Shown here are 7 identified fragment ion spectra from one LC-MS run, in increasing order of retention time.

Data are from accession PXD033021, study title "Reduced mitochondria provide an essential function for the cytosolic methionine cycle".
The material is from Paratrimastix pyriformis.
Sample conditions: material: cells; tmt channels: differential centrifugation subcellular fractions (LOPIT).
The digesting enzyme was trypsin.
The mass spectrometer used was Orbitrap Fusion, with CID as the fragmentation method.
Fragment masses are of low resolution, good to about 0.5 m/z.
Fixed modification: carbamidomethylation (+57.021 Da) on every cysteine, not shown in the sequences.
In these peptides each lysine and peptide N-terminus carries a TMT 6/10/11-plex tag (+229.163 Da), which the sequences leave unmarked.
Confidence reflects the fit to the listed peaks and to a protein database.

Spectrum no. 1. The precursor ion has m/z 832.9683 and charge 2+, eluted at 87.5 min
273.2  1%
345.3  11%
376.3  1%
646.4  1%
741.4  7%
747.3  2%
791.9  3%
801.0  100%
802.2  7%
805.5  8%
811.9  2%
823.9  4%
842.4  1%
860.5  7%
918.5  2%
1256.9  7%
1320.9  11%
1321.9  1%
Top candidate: N(deam)SLTTLPM(ox)GGAK, probability 90%
Explained peaks: {"345.3": "b1", "376.3": "y1", "646.4": "b4", "805.5": "y6", "823.9": "p-H2O++", "842.4": "b6-H2O", "860.5": "b6", "1320.9": "y11", "1321.9": "y11 isotope"}

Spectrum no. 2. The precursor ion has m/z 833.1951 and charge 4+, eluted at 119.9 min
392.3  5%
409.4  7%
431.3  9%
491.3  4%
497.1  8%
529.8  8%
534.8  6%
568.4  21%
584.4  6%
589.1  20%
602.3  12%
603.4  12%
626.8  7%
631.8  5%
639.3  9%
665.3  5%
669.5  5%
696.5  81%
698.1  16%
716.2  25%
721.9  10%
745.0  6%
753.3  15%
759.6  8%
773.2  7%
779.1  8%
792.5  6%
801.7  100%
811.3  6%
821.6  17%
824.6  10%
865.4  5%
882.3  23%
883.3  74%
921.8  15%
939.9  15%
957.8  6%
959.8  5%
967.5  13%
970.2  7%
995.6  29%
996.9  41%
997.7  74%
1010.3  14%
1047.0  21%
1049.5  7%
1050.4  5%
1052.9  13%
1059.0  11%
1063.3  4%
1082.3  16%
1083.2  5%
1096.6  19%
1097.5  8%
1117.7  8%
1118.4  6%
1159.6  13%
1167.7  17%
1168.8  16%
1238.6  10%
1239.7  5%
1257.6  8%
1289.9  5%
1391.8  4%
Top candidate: TKEPGSFGEPLYLDVAATIQ(deam)NAHQQR, probability 90% / TKEPGSFGEPLYLDVAATIQN(deam)AHQQR, probability 10%
Too few site-determining ions to place the modification firmly.
Explained peaks for the leading candidate: {"409.4": "b3++", "431.3": "y3", "529.8": "b6++", "568.4": "y4", "584.4": "y10++", "631.8": "b8++", "639.3": "y5", "669.5": "y12++", "696.5": "b9++", "745.0": "b10++", "753.3": "y6", "801.7": "b11++", "882.3": "y7", "883.3": "b12++", "921.8": "y16++", "939.9": "b13++", "967.5": "b23+++", "970.2": "y17++", "995.6": "y8", "996.9": "b14++", "1010.3": "b24+++", "1052.9": "b25+++", "1063.3": "y19++", "1082.3": "b16++", "1096.6": "y9", "1097.5": "y9 isotope", "1117.7": "b17++", "1167.7": "y10", "1168.8": "y10 isotope", "1238.6": "y11", "1239.7": "y11 isotope", "1257.6": "y23++", "1391.8": "b9"}

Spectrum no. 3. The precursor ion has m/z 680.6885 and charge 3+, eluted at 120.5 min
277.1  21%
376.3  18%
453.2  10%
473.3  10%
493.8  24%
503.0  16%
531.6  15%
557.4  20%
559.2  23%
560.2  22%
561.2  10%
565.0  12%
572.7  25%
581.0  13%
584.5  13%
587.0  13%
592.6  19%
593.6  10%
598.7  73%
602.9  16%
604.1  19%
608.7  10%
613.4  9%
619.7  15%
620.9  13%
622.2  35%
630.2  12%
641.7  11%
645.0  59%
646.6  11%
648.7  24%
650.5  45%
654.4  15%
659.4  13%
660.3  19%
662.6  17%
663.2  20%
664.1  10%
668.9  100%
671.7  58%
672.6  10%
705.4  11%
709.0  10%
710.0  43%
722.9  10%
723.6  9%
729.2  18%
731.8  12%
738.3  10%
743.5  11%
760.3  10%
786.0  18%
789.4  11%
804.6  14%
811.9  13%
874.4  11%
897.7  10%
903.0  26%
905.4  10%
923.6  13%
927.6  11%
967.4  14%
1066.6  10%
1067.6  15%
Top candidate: TN(deam)GTTVSLISLTGTECR, probability 90%
Explained peaks: {"503.0": "b8++ or b3", "559.2": "b9++", "565.0": "y4", "602.9": "b10++", "604.1": "b4 or y5-H2O", "622.2": "y5", "650.5": "b11-H2O++", "659.4": "b11++ or y12-H2O++", "705.4": "b5", "710.0": "b12++", "738.3": "b13++"}

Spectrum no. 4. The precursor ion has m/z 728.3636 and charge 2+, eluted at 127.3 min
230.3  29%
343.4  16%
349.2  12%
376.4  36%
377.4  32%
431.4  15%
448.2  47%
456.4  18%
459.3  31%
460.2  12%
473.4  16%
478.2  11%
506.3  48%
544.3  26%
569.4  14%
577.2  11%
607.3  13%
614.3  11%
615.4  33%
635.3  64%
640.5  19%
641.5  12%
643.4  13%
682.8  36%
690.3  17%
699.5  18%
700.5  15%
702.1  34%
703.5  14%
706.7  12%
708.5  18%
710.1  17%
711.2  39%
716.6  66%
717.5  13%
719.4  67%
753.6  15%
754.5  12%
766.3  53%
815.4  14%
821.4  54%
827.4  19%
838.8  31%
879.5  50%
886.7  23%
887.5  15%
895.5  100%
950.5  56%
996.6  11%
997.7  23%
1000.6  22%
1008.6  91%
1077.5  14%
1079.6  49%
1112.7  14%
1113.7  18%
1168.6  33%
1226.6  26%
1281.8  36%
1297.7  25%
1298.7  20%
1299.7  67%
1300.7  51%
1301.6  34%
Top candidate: FEEMLQ(deam)CLR, probability 99%
Explained peaks: {"349.2": "a1", "448.2": "y3", "478.2": "a2", "506.3": "b2", "577.2": "y4", "607.3": "a3", "635.3": "b3", "690.3": "y5", "719.4": "p-H2O++", "766.3": "b4", "821.4": "y6", "879.5": "b5", "950.5": "y7", "1008.6": "b6", "1079.6": "y8", "1168.6": "b7", "1281.8": "b8"}

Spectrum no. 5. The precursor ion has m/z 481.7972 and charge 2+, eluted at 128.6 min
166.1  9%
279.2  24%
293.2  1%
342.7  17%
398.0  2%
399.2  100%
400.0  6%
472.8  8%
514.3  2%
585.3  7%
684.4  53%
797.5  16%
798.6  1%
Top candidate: AVNAVLF, probability 99%
Explained peaks: {"166.1": "y1", "279.2": "y2", "472.8": "p-H2O++", "514.3": "b3", "585.3": "b4", "684.4": "b5", "797.5": "b6", "798.6": "b6 isotope"}

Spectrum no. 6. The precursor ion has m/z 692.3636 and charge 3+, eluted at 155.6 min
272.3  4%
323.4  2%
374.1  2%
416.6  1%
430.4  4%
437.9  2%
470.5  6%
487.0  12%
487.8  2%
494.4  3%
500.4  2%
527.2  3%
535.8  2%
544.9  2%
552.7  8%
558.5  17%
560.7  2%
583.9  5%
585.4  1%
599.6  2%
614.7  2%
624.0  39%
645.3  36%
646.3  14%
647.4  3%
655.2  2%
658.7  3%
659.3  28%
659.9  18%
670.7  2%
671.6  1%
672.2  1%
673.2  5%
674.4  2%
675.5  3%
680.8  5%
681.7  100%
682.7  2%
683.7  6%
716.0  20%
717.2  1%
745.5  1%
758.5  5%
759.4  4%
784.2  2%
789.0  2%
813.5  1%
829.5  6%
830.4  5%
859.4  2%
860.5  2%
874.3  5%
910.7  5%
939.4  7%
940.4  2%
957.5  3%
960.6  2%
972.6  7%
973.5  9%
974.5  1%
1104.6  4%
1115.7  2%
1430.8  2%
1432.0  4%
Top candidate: ALMGAWQQMALPFEPR, probability 90%
Explained peaks: {"272.3": "y2", "323.4": "y5++", "527.2": "b3-H2O", "558.5": "b8++", "624.0": "b9++", "645.3": "y5", "646.3": "y5 isotope", "659.3": "b10++", "673.2": "b5", "674.4": "b5 isotope", "716.0": "b11++", "758.5": "y6", "829.5": "y7", "859.4": "b6", "1115.7": "b8", "1430.8": "b11"}

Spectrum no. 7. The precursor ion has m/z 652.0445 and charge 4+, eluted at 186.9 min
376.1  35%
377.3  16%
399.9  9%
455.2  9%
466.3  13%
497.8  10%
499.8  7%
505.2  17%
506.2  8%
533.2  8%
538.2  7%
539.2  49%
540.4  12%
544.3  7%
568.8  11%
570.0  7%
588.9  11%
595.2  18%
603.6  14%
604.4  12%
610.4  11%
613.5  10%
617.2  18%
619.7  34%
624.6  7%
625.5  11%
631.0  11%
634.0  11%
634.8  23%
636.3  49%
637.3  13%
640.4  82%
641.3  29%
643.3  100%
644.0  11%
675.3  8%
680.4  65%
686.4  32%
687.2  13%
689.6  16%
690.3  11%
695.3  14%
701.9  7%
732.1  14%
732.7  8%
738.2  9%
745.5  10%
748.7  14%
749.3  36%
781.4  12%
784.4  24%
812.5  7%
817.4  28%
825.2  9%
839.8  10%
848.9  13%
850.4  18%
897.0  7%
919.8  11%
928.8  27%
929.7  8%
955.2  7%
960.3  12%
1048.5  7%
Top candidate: CDMICEAVEDLMGQFYK plus a calcium ion in place of two protons (+37.947 Da), site not determined, probability 90%
Explained peaks: {"376.1": "y1", "505.2": "b2", "506.2": "b2 isotope", "539.2": "y2", "540.4": "y2 isotope", "634.8": "y8++", "636.3": "b3", "637.3": "b3 isotope", "686.4": "y3", "687.2": "y3 isotope", "749.3": "b4", "784.4": "y11++", "848.9": "y12++", "928.8": "y13++", "960.3": "b14++"}